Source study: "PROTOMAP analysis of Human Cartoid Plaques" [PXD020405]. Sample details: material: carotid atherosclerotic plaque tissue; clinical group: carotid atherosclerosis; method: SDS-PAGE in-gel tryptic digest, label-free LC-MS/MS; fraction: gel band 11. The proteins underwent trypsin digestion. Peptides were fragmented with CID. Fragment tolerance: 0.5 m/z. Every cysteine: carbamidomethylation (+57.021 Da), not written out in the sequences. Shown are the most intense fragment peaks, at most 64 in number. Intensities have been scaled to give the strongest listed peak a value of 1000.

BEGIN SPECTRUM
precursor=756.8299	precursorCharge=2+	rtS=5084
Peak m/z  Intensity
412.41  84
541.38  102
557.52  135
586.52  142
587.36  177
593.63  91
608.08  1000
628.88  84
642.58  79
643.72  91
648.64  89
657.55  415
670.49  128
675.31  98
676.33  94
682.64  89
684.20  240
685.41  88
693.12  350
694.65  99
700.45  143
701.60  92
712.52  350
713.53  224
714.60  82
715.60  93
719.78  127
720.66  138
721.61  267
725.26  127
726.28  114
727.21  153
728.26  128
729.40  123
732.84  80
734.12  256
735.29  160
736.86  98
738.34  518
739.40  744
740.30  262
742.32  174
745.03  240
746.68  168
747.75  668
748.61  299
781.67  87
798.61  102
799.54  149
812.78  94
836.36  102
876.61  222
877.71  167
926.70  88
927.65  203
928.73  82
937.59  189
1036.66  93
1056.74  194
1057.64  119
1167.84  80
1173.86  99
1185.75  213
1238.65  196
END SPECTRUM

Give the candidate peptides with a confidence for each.
GAAGAEEEQEEHQK - 0.99

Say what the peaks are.
412.41 (y3), 541.38 (y4), 586.52 (b7), 593.63 (y9^2), 657.55 (y11^2), 670.49 (y5), 693.12 (y12^2), 715.60 (b8), 747.75 (precursor-H2O^2), 798.61 (y6), 927.65 (y7), 928.73 (y7 isotope), 1056.74 (y8), 1057.64 (y8 isotope), 1185.75 (y9), 1238.65 (b12)